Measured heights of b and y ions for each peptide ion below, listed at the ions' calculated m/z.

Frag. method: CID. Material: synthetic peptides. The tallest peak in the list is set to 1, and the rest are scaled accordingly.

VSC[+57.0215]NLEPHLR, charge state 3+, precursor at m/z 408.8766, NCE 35
<peaks>
175.12 -- 0.04 (y1)
187.11 -- 0.21 (b2)
213.13 -- 0.04 (y3 2+)
261.66 -- 0.63 (y4 2+)
288.20 -- 0.09 (y2)
326.18 -- 0.05 (y5 2+)
347.14 -- 0.24 (b3)
382.72 -- 0.05 (y6 2+)
425.26 -- 0.05 (y3)
461.18 -- 0.05 (b4)
469.21 -- 0.01 (b8 2+)
522.31 -- 0.55 (y4)
525.76 -- 0.03 (b9 2+)
563.28 -- 1.00 (y9 2+)
574.27 -- 0.13 (b5)
651.36 -- 0.10 (y5)
703.31 -- 0.08 (b6)
764.44 -- 0.04 (y6)
878.48 -- 0.02 (y7)
937.42 -- 0.01 (b8)
</peaks>

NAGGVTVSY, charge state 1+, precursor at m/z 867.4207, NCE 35
<peaks>
243.11 -- 0.01 (b3)
269.11 -- 0.05 (y2)
300.13 -- 0.04 (b4)
368.18 -- 0.12 (y3)
399.20 -- 0.20 (b5)
469.23 -- 0.14 (y4)
500.25 -- 0.20 (b6)
568.30 -- 0.03 (y5)
599.31 -- 1.00 (b7)
625.32 -- 0.04 (y6)
682.34 -- 0.16 (y7)
686.35 -- 0.42 (b8)
753.38 -- 0.05 (y8)
</peaks>

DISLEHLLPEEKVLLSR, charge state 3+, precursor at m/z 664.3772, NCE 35
<peaks>
188.12 -- 0.01 (y3 2+)
229.12 -- 0.03 (b2)
244.66 -- 0.01 (y4 2+)
262.15 -- 0.03 (y2)
294.20 -- 0.01 (y5 2+)
316.15 -- 0.04 (b3)
348.17 -- 0.01 (b6 2+)
358.24 -- 0.05 (y6 2+)
375.24 -- 0.09 (y3)
404.71 -- 0.01 (b7 2+)
422.77 -- 0.13 (y7 2+)
429.23 -- 0.01 (b4)
461.26 -- 0.01 (b8 2+)
488.32 -- 0.29 (y4)
535.81 -- 0.65 (y9 2+)
558.28 -- 0.03 (b5)
574.30 -- 0.01 (b10 2+)
587.39 -- 0.34 (y5)
592.36 -- 0.22 (y10 2+)
648.90 -- 0.11 (y11 2+)
695.34 -- 0.06 (b6)
702.87 -- 0.01 (b12 2+)
715.48 -- 0.06 (y6)
717.43 -- 0.40 (y12 2+)
752.41 -- 0.11 (b13 2+)
781.95 -- 0.32 (y13 2+)
808.42 -- 0.19 (b7)
838.49 -- 0.17 (y14 2+)
844.53 -- 0.07 (y7)
865.49 -- 0.02 (b15 2+)
882.01 -- 1.00 (y15 2+)
921.50 -- 0.38 (b8)
938.55 -- 0.01 (y16 2+)
973.57 -- 0.02 (y8)
1018.56 -- 0.01 (b9)
1070.62 -- 0.19 (y9)
1147.60 -- 0.10 (b10)
1183.70 -- 0.05 (y10)
1276.64 -- 0.06 (b11)
1296.79 -- 0.01 (y11)
1404.74 -- 0.01 (b12)
1433.85 -- 0.01 (y12)
1503.81 -- 0.01 (b13)
</peaks>

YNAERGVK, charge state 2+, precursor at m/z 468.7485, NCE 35
<peaks>
147.11 -- 0.17 (y1)
230.16 -- 0.01 (y4 2+)
246.18 -- 0.02 (y2)
278.11 -- 0.46 (b2)
303.20 -- 0.06 (y3)
330.20 -- 0.10 (y6 2+)
346.16 -- 0.02 (b6 2+)
349.15 -- 0.14 (b3)
387.22 -- 0.53 (y7 2+)
395.70 -- 0.03 (b7 2+)
459.30 -- 0.97 (y4)
478.19 -- 0.06 (b4)
588.35 -- 0.23 (y5)
634.29 -- 0.07 (b5)
659.38 -- 1.00 (y6)
691.32 -- 0.08 (b6)
773.43 -- 0.29 (y7)
790.38 -- 0.86 (b7)
</peaks>

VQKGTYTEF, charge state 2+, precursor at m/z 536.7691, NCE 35
<peaks>
166.09 -- 0.19 (y1)
207.13 -- 0.03 (b4 2+)
228.13 -- 0.28 (b2)
295.13 -- 0.26 (y2)
339.18 -- 0.01 (b6 2+)
356.23 -- 0.07 (b3)
396.18 -- 0.11 (y3)
413.25 -- 0.02 (b4)
423.21 -- 0.08 (y7 2+)
454.23 -- 1.00 (b8 2+)
487.23 -- 0.18 (y8 2+)
514.30 -- 0.32 (b5)
559.24 -- 0.08 (y4)
660.29 -- 0.05 (y5)
677.36 -- 0.23 (b6)
717.31 -- 0.08 (y6)
778.41 -- 0.19 (b7)
845.40 -- 0.72 (y7)
907.45 -- 0.41 (b8)
973.46 -- 0.06 (y8)
</peaks>

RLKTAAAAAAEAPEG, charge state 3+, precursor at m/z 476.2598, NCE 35
<peaks>
205.08 -- 0.01 (y2)
250.17 -- 0.01 (b4 2+)
270.19 -- 0.01 (b2)
302.13 -- 0.37 (y3)
321.21 -- 0.01 (b6 2+)
356.73 -- 0.01 (b7 2+)
373.17 -- 0.05 (y4)
392.25 -- 0.02 (b8 2+)
398.29 -- 0.02 (b3)
427.76 -- 0.03 (b9 2+)
463.28 -- 0.03 (b10 2+)
499.34 -- 0.01 (b4)
502.21 -- 0.01 (y5)
527.80 -- 0.24 (b11 2+)
563.32 -- 1.00 (b12 2+)
570.37 -- 0.01 (b5)
573.25 -- 0.02 (y6)
579.29 -- 0.01 (y13 2+)
641.41 -- 0.04 (b6)
644.29 -- 0.01 (y7)
676.37 -- 0.09 (b14 2+)
712.45 -- 0.05 (b7)
715.33 -- 0.01 (y8)
783.48 -- 0.12 (b8)
786.36 -- 0.01 (y9)
854.52 -- 0.03 (b9)
857.40 -- 0.01 (y10)
925.56 -- 0.01 (b10)
1054.60 -- 0.01 (b11)
1125.64 -- 0.01 (b12)
</peaks>

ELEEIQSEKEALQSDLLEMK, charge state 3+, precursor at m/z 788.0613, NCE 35
<peaks>
243.13 -- 0.09 (b2)
260.64 -- 0.02 (y4 2+)
278.15 -- 0.12 (y2)
317.19 -- 0.04 (y5 2+)
372.18 -- 0.15 (b3)
407.20 -- 0.31 (y3)
418.22 -- 0.04 (y7 2+)
482.24 -- 0.22 (y8 2+)
501.22 -- 0.16 (b4)
520.28 -- 0.24 (y4)
574.30 -- 0.15 (y10 2+)
608.29 -- 0.18 (b10 2+)
614.30 -- 0.24 (b5)
633.36 -- 0.19 (y5)
643.81 -- 0.36 (b11 2+)
700.35 -- 0.60 (b12 2+)
702.87 -- 0.40 (y12 2+)
742.36 -- 0.49 (b6)
748.39 -- 0.50 (y6)
764.38 -- 0.53 (b13 2+)
810.91 -- 0.46 (y14 2+)
829.39 -- 0.18 (b7)
835.42 -- 0.78 (y7)
874.94 -- 0.44 (y15 2+)
921.95 -- 0.30 (b16 2+)
931.48 -- 0.33 (y16 2+)
958.44 -- 0.32 (b8)
963.48 -- 1.00 (y8)
978.49 -- 0.50 (b17 2+)
996.00 -- 0.15 (y17 2+)
1043.02 -- 0.22 (b18 2+)
1076.57 -- 0.31 (y9)
1086.53 -- 0.12 (b9)
1108.54 -- 0.29 (b19 2+)
1117.07 -- 0.24 (y19 2+)
1147.60 -- 0.10 (y10)
1215.57 -- 0.07 (b10)
1276.65 -- 0.06 (y11)
1286.61 -- 0.12 (b11)
1399.70 -- 0.15 (b12)
1404.74 -- 0.02 (y12)
1527.75 -- 0.01 (b13)
1614.79 -- 0.01 (b14)
1729.81 -- 0.01 (b15)
</peaks>

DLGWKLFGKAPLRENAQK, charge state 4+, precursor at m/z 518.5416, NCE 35
<peaks>
147.11 -- 0.02 (y1)
229.12 -- 0.36 (b2)
249.14 -- 0.01 (y6 3+)
275.17 -- 0.01 (y2)
286.14 -- 0.08 (b3)
295.15 -- 0.01 (y5 2+)
319.18 -- 0.10 (y8 3+)
342.86 -- 0.09 (y9 3+)
346.21 -- 0.03 (y3)
349.20 -- 0.01 (b9 3+)
357.20 -- 0.01 (b6 2+)
373.20 -- 0.03 (y6 2+)
385.56 -- 0.11 (y10 3+)
404.57 -- 0.16 (y11 3+)
405.23 -- 0.05 (b11 3+)
429.74 -- 0.04 (y7 2+)
442.92 -- 0.05 (b12 3+)
453.59 -- 0.29 (y12 3+)
459.25 -- 0.01 (b8 2+)
460.25 -- 0.08 (y4)
472.22 -- 0.07 (b4)
478.27 -- 0.87 (y8 2+)
491.28 -- 0.30 (y13 3+)
513.79 -- 0.03 (y9 2+)
533.98 -- 0.97 (y14 3+)
537.97 -- 0.04 (b14 3+)
558.81 -- 0.16 (b10 2+)
577.84 -- 0.14 (y10 2+)
589.29 -- 0.09 (y5)
599.67 -- 0.16 (b16 3+)
600.31 -- 0.09 (b5)
606.35 -- 0.96 (y11 2+)
607.34 -- 0.16 (b11 2+)
663.88 -- 0.10 (b12 2+)
679.88 -- 0.80 (y12 2+)
713.40 -- 0.13 (b6)
736.42 -- 1.00 (y13 2+)
741.93 -- 0.01 (b13 2+)
745.40 -- 0.02 (y6)
800.47 -- 0.14 (y14 2+)
806.45 -- 0.02 (b14 2+)
858.48 -- 0.10 (y7)
860.47 -- 0.05 (b7)
863.48 -- 0.01 (b15 2+)
898.99 -- 0.07 (b16 2+)
917.49 -- 0.03 (b8)
955.53 -- 0.03 (y8)
1026.57 -- 0.01 (y9)
1045.58 -- 0.04 (b9)
1116.62 -- 0.01 (b10)
1213.67 -- 0.01 (b11)
1326.76 -- 0.01 (b12)
1358.75 -- 0.01 (y12)
</peaks>

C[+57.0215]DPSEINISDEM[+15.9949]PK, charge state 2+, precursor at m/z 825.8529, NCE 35
<peaks>
244.17 -- 0.01 (y2)
276.06 -- 0.03 (b2)
373.12 -- 0.02 (b3)
391.20 -- 0.02 (y3)
460.15 -- 0.01 (b4)
475.22 -- 0.01 (y8 2+)
520.24 -- 0.05 (y4)
531.76 -- 0.01 (y9 2+)
589.19 -- 0.08 (b5)
596.28 -- 0.01 (y10 2+)
635.27 -- 0.05 (y5)
639.80 -- 0.01 (y11 2+)
688.32 -- 1.00 (y12 2+)
702.28 -- 0.24 (b6)
722.30 -- 0.29 (y6)
745.84 -- 0.01 (y13 2+)
835.39 -- 0.06 (y7)
929.40 -- 0.15 (b8)
949.43 -- 0.37 (y8)
1016.44 -- 0.03 (b9)
1062.51 -- 0.22 (y9)
1131.46 -- 0.04 (b10)
1191.56 -- 0.05 (y10)
1260.50 -- 0.02 (b11)
1278.59 -- 0.03 (y11)
1375.64 -- 0.15 (y12)
1407.54 -- 0.03 (b12)
1490.67 -- 0.01 (y13)
1504.59 -- 0.01 (b13)
</peaks>